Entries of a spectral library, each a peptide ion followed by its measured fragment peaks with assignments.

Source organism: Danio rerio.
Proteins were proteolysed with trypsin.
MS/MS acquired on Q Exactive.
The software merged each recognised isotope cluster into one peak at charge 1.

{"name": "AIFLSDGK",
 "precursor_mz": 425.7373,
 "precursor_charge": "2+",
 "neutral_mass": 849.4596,
 "peakList": {"666.344": [124, "y6"], "519.277": [52, "y5"], "406.193": [95, "y4"], "388.182": [15, "y4-H2O"], "368.062": 95, "341.077": 13, "319.161": [37, "y3"], "296.056": 36, "284.056": 999, "267.029": 576, "261.159": 31, "233.165": 61, "225.069": 40, "213.032": 22, "204.134": [90, "y2"], "202.053": 21, "187.144": 12, "186.122": [16, "y2-H2O"], "185.128": [50, "b2"], "185.027": 17, "167.016": 34, "157.133": [265, "a2"], "147.113": [34, "y1"], "140.082": 25, "136.076": 19, "130.086": [21, "y1-NH3"], "129.102": [48, "y1-H2O"], "120.081": [127, "Imm-F"], "110.071": 16, "104.063": 14, "103.063": 41, "103.055": 10, "102.055": 15}}
Est. probability: 99%

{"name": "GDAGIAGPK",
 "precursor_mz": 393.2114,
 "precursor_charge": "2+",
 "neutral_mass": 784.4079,
 "peakList": {"687.439": 59, "613.365": [811, "y7"], "598.266": 29, "588.375": 74, "559.287": 34, "542.328": [999, "y6"], "485.307": [192, "y5"], "435.727": 23, "386.200": 25, "384.207": [62, "parent-H2O^2"], "372.224": [645, "y4"], "341.656": 27, "312.155": 28, "307.185": [31, "y7^2"], "301.186": [424, "y3"], "301.115": [46, "b4"], "294.140": 23, "283.104": [158, "b4-H2O"], "255.108": 135, "244.166": [321, "y2"], "244.093": [98, "b3"], "242.149": [46, "int(AGI)"], "238.080": 22, "230.078": 36, "226.155": [83, "y2-H2O"], "226.081": [25, "b3-H2O"], "216.098": [24, "a3"], "210.087": 43, "200.139": 63, "199.145": 26, "198.088": 31, "187.071": [45, "int(DA)"], "173.056": [480, "b2"], "171.149": 161, "167.034": 65, "159.076": [113, "int(DA-CO)"], "155.082": [71, "int(GP)"], "151.028": 34, "149.023": 225, "147.113": [125, "y1"], "145.061": [381, "a2"], "136.075": 34, "133.076": 23, "130.086": [81, "y1-NH3"], "129.102": [123, "y1-H2O"], "129.066": [25, "int(AG)"], "127.050": 723, "110.072": 33, "101.071": [131, "int(AG-CO)"]}}
Est. probability: 99%

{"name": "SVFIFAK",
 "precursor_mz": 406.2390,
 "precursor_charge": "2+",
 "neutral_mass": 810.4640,
 "peakList": {"698.454": 16, "625.370": [310, "y5"], "554.296": 20, "478.302": [60, "y4"], "408.229": [77, "int(FIF)"], "365.218": [245, "y3"], "363.207": 13, "332.197": [11, "int(IFA)"], "310.176": 13, "261.160": [172, "int(FI)"], "245.128": 15, "233.165": [147, "int(FI-CO)"], "230.129": 15, "219.112": [20, "int(FA)"], "218.150": [145, "y2"], "211.144": 17, "200.139": [20, "y2-H2O"], "191.118": [18, "int(FA-CO)"], "187.108": [130, "b2"], "187.087": 27, "183.149": 19, "180.063": 15, "175.119": 12, "159.113": [999, "a2"], "147.113": [134, "y1"], "136.076": 22, "130.086": [53, "y1-NH3"], "129.102": [123, "y1-H2O"], "120.081": [253, "Imm-F"], "114.092": 66, "110.071": 10}}
Est. probability: 98%

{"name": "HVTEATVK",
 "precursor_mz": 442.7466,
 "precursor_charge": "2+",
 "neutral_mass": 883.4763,
 "peakList": {"885.481": 339, "747.419": [152, "y7"], "648.355": [354, "y6"], "639.309": [113, "b6"], "621.298": [226, "b6-H2O"], "601.306": 75, "538.259": [95, "b5"], "505.259": 93, "484.241": 50, "467.225": [50, "b4"], "459.259": 51, "424.182": 76, "385.707": 53, "385.168": 48, "314.133": 54, "302.135": [52, "int(TEA)"], "297.155": 47, "268.128": 44, "246.181": [134, "y2"], "244.166": 47, "243.095": 249, "239.095": 61, "237.135": [429, "b2"], "231.097": [41, "int(TE)"], "226.119": 42, "218.150": 86, "209.140": [498, "a2"], "201.123": [303, "y4-NH3^2"], "201.086": [48, "int(EA)"], "200.140": 61, "200.103": 103, "197.090": 110, "195.089": 46, "192.113": 52, "187.071": 58, "183.113": 60, "183.076": [118, "int(EA-H2O)"], "180.063": 52, "175.120": 116, "174.150": 50, "173.129": 50, "173.092": [116, "int(AT)"], "165.068": 45, "164.118": 73, "159.076": 69, "155.081": [77, "int(AT-H2O)"], "147.113": [647, "y1"], "143.118": 42, "143.081": 58, "138.066": 69, "136.076": 111, "130.086": [553, "y1-NH3"], "129.102": [559, "y1-H2O"], "129.066": 48, "128.082": 49, "128.071": 64, "127.087": 47, "120.081": 126, "115.087": 59, "114.055": 49, "113.071": 47, "110.072": [999, "Imm-H"], "102.055": [81, "Imm-E"], "101.071": 88}}
Est. probability: 99%

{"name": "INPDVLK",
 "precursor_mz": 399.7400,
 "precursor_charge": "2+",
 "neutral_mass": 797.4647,
 "peakList": {"685.387": [262, "y6"], "668.358": [30, "y6-NH3"], "651.334": 222, "617.364": 60, "571.344": [999, "y5"], "553.330": [24, "y5-H2O"], "506.333": 65, "494.256": 31, "474.291": [56, "y4"], "458.250": 48, "426.197": [54, "int(NPDV)"], "425.240": [124, "int(PDVL)"], "409.167": 21, "405.180": 55, "397.246": 94, "393.248": 32, "378.713": 20, "377.729": 25, "360.155": 30, "359.265": [191, "y3"], "357.250": 24, "353.380": 19, "327.131": [56, "int(NPD)"], "318.025": 21, "312.155": [537, "int(PDV)"], "297.691": 21, "292.096": 169, "275.069": 20, "261.159": 38, "260.198": [190, "y2"], "246.181": 78, "242.186": [30, "y2-H2O"], "234.145": 22, "233.165": 22, "228.134": [263, "b2"], "219.149": 33, "216.123": 39, "215.139": 24, "215.103": [20, "int(DV)"], "213.087": [343, "int(PD)"], "212.104": [55, "int(NP)"], "211.107": [167, "b2-NH3"], "201.123": 87, "200.140": [130, "a2"], "197.129": 25, "195.076": 21, "187.109": [21, "int(DV-CO)"], "185.165": 23, "185.092": [49, "int(PD-CO)"], "183.150": 37, "183.113": 380, "181.064": 207, "171.112": 23, "157.134": 71, "155.118": 45, "147.113": [351, "y1"], "141.102": 73, "136.076": 110, "136.043": 67, "130.086": [211, "y1-NH3"], "129.102": [238, "y1-H2O"], "121.113": 19, "120.081": 100, "101.071": 34}}
Est. probability: 99%